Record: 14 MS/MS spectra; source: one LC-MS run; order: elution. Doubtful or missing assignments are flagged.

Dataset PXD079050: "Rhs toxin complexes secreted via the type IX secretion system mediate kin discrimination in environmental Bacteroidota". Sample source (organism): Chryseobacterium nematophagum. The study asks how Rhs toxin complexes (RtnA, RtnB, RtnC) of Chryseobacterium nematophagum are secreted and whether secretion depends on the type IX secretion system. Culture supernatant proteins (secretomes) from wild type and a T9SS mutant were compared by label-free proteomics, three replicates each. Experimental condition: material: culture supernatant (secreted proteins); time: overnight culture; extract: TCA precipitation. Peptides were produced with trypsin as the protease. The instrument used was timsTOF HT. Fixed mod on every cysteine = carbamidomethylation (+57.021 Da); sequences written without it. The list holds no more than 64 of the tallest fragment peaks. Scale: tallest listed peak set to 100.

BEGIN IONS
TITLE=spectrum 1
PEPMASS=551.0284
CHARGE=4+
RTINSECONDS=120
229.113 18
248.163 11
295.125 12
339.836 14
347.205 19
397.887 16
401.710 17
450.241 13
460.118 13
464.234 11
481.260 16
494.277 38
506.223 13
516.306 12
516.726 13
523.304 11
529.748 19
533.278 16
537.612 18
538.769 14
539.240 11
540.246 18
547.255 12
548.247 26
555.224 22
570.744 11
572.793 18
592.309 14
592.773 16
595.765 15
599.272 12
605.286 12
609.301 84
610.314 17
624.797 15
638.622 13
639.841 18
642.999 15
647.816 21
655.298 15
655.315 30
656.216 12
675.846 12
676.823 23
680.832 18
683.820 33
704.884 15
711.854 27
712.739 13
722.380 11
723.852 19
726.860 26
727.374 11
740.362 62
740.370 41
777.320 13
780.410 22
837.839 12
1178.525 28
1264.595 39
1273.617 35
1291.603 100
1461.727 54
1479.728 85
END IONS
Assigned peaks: y3 +TAR (347.205); y4 +F (494.277); y5 +D (609.301); y6 +I (722.380); b9^2 (548.247); b11^2 +IT (655.315); b12^2 +L (711.854); b13 +G (1479.728); b13^2 (740.362); b9-18^2 (539.240); b11-18 (1291.603); b13-18 (1461.727)
Putative IDs:
- ESAHKHFEEITLGIDFTAR | probable, 90%
Mass error: -3.1 ppm

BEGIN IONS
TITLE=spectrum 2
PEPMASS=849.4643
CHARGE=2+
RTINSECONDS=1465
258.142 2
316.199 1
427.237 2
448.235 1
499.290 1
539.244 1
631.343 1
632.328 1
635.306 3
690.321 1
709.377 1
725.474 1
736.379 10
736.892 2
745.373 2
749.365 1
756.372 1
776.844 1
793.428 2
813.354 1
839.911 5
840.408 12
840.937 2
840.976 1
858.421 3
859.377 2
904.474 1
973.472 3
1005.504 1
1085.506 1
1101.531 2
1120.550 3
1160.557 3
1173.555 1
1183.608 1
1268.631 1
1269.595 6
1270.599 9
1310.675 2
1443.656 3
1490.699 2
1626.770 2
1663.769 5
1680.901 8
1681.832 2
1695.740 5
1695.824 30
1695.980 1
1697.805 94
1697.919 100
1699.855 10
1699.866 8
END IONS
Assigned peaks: y5 (631.343); y8 +NNN (973.472); y9 +Q (1101.531); y12^2 +KEL (736.379); b11 (1310.675); y2-17 (258.142); y4-17 (499.290); precursor (1697.919)
Putative IDs:
- IIKELQNNNDQLQK | probable, 90%
Mass error: +1.9 ppm

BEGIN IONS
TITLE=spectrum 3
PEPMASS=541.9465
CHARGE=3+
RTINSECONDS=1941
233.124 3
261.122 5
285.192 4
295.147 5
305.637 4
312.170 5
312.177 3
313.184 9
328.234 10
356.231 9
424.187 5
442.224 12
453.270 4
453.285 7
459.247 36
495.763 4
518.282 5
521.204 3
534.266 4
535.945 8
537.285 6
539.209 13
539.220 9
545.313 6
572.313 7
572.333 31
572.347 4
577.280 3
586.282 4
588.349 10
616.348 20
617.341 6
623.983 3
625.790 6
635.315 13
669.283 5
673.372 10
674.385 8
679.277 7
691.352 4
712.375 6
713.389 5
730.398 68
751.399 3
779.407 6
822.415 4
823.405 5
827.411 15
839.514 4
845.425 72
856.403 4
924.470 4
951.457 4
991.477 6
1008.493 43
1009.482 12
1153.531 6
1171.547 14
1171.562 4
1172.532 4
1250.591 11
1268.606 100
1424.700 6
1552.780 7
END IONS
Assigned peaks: y2 +HR (312.177); y3 +F (459.247); y4 +I (572.333); y5 +T (673.372); y6 +G (730.398); y7 +D (845.425); y8 +Y (1008.493); y9 +Y (1171.547); y9^2 (586.282); y10 +P (1268.606); y12 +GV (1424.700); y13 +K (1552.780); b4 (356.231); b5 +P (453.285); b6 +Y (616.348); b7 +Y (779.407); b9 +DG (951.457); y2-17 (295.147); y3-17 (442.224); y7-18 (827.411); y8-17 (991.477); y9-18 (1153.531); y9-18^2 (577.280); y10-18 (1250.591); y10-18^2 (625.790); a4 (328.234); a6 (588.349); precursor-18^3 (535.945); PY internal (261.122); KGV internal (285.192); PYY internal (424.187)
Putative IDs:
- AKGVPYYDGTIFHR | confident, 99%
Mass error: -1.8 ppm

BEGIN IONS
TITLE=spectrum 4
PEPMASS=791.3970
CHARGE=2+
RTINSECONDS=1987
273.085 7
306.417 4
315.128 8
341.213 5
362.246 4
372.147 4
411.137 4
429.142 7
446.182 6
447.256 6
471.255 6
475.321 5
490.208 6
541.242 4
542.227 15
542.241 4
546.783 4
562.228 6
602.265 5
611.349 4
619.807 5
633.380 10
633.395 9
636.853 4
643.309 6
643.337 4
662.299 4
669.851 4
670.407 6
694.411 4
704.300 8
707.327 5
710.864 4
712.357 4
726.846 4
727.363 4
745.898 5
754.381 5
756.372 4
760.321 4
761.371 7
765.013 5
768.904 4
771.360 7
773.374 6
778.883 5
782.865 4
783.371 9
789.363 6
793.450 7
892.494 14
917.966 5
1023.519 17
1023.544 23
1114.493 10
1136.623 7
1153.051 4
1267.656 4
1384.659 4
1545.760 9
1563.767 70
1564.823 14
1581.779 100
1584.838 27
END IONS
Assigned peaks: y3 +SKK (362.246); y4 +I (475.321); y6 +GT (633.395); y8 +VC (892.494); y9 +M (1023.544); y10 +L (1136.623); y11 +M (1267.656); y13^2 +AD (727.363); b3 +QAD (315.128); b7 (789.363); b4-17 (429.142); b5-18 (541.242); b5-17 (542.227); b7-18 (771.360); a7 (761.371); precursor (1581.779)
Putative IDs:
- QADMLMVCGTISKK | confident, 99%
Mass error: +4.4 ppm

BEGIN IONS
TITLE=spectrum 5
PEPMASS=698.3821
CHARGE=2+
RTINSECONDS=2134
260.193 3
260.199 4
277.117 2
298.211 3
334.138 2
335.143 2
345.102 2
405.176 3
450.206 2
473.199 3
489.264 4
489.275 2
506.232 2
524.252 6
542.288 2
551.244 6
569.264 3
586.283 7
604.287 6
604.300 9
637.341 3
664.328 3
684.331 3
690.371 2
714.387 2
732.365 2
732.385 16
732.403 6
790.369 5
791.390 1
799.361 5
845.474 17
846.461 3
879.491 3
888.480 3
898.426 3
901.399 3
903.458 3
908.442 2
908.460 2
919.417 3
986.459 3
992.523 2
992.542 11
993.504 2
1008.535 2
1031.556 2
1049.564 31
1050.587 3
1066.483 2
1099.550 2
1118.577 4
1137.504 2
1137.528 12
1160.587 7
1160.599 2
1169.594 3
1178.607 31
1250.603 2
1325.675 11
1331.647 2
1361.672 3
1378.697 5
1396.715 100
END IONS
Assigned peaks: y6 (684.331); y7 +D (799.361); y8 +V (898.426); y11 +ALS (1169.594); b3 +IIA (298.211)
Putative IDs:
- IIALSVDGVEDHK | probable, 90%
Mass error: +6.5 ppm
Apparently also in the isolation window: AFEGFIKDNDLK, 2+, precursor 698.86. Ions: y2 (260.199); b4 (405.176); y4 (489.264); y6 (732.385); y7 (845.474); y8 (992.542); y9 (1049.564); b10 (1137.528); y10 (1178.607); b11 (1250.603); y11 (1325.675)

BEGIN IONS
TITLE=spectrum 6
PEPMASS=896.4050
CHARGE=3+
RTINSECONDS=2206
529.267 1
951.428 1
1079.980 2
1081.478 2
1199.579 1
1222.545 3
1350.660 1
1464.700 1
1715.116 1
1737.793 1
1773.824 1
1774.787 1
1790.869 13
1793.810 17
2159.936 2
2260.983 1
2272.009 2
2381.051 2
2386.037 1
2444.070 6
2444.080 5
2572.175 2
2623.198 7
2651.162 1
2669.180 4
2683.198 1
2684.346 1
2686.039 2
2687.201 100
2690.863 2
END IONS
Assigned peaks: y8 (951.428); y12 (1350.660); y19^2 (1079.980); y20 +L (2272.009); y22 +GD (2444.070); y23 +K (2572.175); b5 (529.267); b11 (1222.545); precursor (2687.201)
Putative IDs:
- DKGDLSENAEYDAAKEAQGM[Oxidation]LEMR | possible, 50%
- DKGDLSENAEYDAAKEAQGMLEM[Oxidation]R | possible, 40%
Positional isomers that this scan does not fully resolve.

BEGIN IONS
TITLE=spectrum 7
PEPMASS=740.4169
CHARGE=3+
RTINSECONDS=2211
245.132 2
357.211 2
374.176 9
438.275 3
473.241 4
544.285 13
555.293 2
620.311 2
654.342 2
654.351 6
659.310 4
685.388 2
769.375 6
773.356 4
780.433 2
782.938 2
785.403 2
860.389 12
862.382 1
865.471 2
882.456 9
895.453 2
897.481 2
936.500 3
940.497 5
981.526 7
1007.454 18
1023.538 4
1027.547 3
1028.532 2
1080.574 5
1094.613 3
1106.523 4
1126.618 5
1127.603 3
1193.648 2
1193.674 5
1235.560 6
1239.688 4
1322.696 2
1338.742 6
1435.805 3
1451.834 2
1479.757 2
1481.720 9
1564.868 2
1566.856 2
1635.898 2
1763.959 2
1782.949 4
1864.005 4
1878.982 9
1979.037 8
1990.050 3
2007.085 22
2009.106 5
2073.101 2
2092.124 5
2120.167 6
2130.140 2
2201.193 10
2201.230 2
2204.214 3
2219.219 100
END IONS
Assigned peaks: y7 (780.433); y8 +D (895.453); y9 +K (1023.538); y10 +G (1080.574); y11 +I (1193.648); y12 +E (1322.696); y15 +TLV (1635.898); y17 +NE (1878.982); y18 +K (2007.085); y19 +L (2120.167); b6 (685.388); b19 (2073.101); y18-17 (1990.050); b4-17 (438.275); b19-17^2 (1028.532); precursor (2219.219)
Putative IDs:
- VLKNETLVEIGKDNSVGLYK | confident, 99%
Mass error: +3.6 ppm
Apparently also in the isolation window: MIEVFSNDPANSR, 2+, precursor 740.35. Ions: b2 (245.132); b3 (374.176); b4 (473.241); y5 (544.285); b5 (620.311); y6 (659.310); y7 (773.356); y8 (860.389); y9 (1007.454); y10 (1106.523); y11 (1235.560)

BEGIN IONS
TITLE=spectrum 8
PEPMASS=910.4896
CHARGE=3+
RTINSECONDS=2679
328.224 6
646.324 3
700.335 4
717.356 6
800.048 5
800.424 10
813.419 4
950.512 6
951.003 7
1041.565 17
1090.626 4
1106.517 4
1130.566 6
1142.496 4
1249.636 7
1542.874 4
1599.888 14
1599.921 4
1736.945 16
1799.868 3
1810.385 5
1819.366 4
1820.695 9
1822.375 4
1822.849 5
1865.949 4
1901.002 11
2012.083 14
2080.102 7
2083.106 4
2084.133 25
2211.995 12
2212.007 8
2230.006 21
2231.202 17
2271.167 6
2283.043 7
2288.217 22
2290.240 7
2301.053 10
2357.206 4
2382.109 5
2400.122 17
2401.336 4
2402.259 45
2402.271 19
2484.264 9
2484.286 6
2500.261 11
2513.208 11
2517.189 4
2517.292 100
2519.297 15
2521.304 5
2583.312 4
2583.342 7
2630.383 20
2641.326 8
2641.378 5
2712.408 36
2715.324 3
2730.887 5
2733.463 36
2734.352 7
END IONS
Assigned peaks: y9 (1090.626); y13 (1542.874); y14 +G (1599.888); y15 +H (1736.945); y16^2 +Y (950.512); y18 +AI (2084.133); y19 +F (2231.202); y20 +G (2288.217); y21 +N (2402.259); y22 +D (2517.292); y23 +I (2630.383); b6 (646.324); b7 +A (717.356); b10 +IYH (1130.566); b20 (2271.167); b22 +NV (2484.264); b23 +V (2583.342); y3-17 (328.224); y22-17 (2500.261); b7-17 (700.335); b8-17 (813.419)
Putative IDs:
- VIDNGFAIYHGPINQNLKFENVVK | confident, 99%
Mass error: +4.9 ppm
Apparently also in the isolation window: TLIVAPYTTHCYSPFPTQCLMVK, 3+, precursor 909.79. Ions: y18 (2230.006); y19 (2301.053); y20 (2400.122); y21 (2513.208)

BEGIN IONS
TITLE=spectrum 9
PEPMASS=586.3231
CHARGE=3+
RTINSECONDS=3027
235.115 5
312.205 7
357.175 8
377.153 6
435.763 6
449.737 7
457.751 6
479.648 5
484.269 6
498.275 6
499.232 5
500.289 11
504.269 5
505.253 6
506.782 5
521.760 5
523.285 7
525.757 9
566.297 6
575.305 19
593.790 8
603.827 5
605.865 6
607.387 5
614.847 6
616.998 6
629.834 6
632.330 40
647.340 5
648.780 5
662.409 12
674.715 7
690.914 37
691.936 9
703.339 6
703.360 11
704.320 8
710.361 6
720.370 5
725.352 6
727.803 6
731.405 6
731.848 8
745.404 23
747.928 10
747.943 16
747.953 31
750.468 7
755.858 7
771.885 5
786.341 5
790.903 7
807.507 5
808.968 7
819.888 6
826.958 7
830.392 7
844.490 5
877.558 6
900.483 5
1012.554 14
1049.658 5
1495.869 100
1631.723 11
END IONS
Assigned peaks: y4 (504.269); y5 +A (575.305); y6 +G (632.330); y7 +L (745.404); y8 +V (844.490); y11^2 +RPL (605.865); y12^2 +I (662.409); y13^2 +G (690.914); y14^2 +N (747.943); b3 +DFN (377.153); b6 +GIR (703.360); b9 +PLV (1012.554); b9^2 (506.782); b9-17^2 (498.275)
Putative IDs:
- DFNGIRPLVLGAIDEK | confident, 99%
Mass error: -2.5 ppm

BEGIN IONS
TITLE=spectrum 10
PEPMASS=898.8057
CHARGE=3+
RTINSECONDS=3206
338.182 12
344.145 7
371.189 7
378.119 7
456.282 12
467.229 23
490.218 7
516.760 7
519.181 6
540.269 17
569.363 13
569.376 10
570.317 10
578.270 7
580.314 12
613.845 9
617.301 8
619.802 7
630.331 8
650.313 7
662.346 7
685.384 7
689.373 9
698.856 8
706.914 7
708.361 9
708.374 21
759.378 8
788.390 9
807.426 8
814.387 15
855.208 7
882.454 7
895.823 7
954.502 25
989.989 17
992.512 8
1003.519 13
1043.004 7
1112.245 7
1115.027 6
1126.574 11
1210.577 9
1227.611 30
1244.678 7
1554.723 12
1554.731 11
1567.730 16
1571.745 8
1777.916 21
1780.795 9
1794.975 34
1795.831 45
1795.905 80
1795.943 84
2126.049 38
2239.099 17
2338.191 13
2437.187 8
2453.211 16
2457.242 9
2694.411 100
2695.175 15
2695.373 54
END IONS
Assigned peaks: y6 (662.346); y9 +TTQ (992.512); y10^2 +S (540.269); y11 +M (1210.577); y18^2 (989.989); y19 +F (2126.049); y20 +I (2239.099); y21 +V (2338.191); y22 +D (2453.211); b4 (456.282); b5 +I (569.363); precursor (2694.411)
Putative IDs:
- IKDVIFLDEANILMSTTQDGSQKK | probable, 90%
Mass error: +0.3 ppm

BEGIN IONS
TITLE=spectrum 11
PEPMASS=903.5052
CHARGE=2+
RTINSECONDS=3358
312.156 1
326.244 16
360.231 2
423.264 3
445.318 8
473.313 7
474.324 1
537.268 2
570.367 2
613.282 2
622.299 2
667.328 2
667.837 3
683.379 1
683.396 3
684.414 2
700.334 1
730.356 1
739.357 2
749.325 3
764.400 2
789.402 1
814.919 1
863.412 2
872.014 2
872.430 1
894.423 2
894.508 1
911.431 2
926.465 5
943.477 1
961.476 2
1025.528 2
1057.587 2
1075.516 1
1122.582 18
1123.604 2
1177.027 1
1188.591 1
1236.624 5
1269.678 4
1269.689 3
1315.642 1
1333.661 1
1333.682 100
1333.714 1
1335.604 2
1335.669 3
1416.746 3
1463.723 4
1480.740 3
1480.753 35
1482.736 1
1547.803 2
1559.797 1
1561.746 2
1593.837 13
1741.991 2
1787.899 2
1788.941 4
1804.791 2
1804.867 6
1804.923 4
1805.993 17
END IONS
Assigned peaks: y3 +YIK (423.264); y5 +M[Oxidation]L (683.379); y7 +EN (926.465); y8 +V (1025.528); y9 +P (1122.582); y10 +N (1236.624); y11 +P (1333.682); y12 +F (1480.753); y13 +L (1593.837); b3 +IVL (326.244); b4 +F (473.313); b5 +P (570.367); b6 +N (684.414); b10 (1123.604); y11-64 (1269.689); y12-64 (1416.746); y12-17 (1463.723); a4 (445.318); precursor (1805.993); VLF internal (360.231); PNPVE internal (537.268); PVENM[Oxidation]L internal (700.334)
Putative IDs:
- IVLFPNPVENM[Oxidation]LYIK | confident, 99%
Mass error: +8.9 ppm

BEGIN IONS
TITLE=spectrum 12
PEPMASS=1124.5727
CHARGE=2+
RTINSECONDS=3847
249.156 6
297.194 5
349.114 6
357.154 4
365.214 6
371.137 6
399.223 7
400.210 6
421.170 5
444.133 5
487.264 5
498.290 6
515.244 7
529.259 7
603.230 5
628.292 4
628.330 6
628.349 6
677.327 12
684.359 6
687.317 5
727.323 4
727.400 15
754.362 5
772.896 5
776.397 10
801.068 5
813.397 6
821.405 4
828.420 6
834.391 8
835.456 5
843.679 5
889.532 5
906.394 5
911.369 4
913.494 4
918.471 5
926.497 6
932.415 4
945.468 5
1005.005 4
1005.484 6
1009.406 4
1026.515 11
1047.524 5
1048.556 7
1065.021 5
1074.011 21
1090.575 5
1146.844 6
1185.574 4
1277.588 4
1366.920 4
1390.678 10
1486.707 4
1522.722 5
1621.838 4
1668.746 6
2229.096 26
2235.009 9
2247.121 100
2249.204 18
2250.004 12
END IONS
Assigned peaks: y6 (677.327); y7 +V (776.397); y13 (1390.678); b6 (529.259); b7 +V (628.330); b8 +V (727.400); b10 +MS (945.468); b11-18 (1026.515)
Putative IDs:
- IDASAAVVMSVNNSLVCAGLEK | probable, 90%
Mass error: +3.1 ppm

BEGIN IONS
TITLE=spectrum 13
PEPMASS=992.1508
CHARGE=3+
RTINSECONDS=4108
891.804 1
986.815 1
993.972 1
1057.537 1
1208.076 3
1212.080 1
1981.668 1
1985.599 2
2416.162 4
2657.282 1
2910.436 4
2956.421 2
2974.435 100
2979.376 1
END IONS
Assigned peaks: y20^2 (1208.076); y22 +NK (2657.282); b10 (1057.537); precursor (2974.435)
Putative IDs:
- M[Oxidation]AVNKPTLADVYSEEYAHFLEVFER | possible, 60%

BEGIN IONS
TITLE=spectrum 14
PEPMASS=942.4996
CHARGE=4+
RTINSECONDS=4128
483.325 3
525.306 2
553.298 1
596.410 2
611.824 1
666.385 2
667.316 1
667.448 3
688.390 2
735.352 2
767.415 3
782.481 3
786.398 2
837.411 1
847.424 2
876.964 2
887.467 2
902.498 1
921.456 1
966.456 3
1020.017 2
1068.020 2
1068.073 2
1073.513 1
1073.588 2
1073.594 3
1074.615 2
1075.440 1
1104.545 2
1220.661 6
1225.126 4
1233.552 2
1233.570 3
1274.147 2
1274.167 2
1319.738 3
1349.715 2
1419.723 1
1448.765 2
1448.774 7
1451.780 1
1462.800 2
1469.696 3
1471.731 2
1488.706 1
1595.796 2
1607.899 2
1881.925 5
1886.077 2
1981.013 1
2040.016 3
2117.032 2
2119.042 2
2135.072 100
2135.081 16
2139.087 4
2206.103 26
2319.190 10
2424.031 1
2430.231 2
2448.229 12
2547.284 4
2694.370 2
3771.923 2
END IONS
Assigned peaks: y10 (1233.570); y12 +HV (1469.696); y12^2 (735.352); y16 (1881.925); y17 +V (1981.013); y19 +PG (2135.072); y19^2 (1068.020); y20 +A (2206.103); y21 +I (2319.190); y22 +E (2448.229); y23 +V (2547.284); y23^2 (1274.147); y24 +F (2694.370); b5 (483.325); b6 +L (596.410); b7 +A (667.448); b8 +D (782.481); b11 +YGA (1073.594); b12 +F (1220.661); b13 +V (1319.738); b14 +E (1448.774); y19-18 (2117.032); y22-18 (2430.231); PGVEGL internal (553.298)
Putative IDs:
- GKVVVLADYGAFVEIAPGVEGLIHVSEMSWSTHLR | probable, 90%
Mass error: +3.7 ppm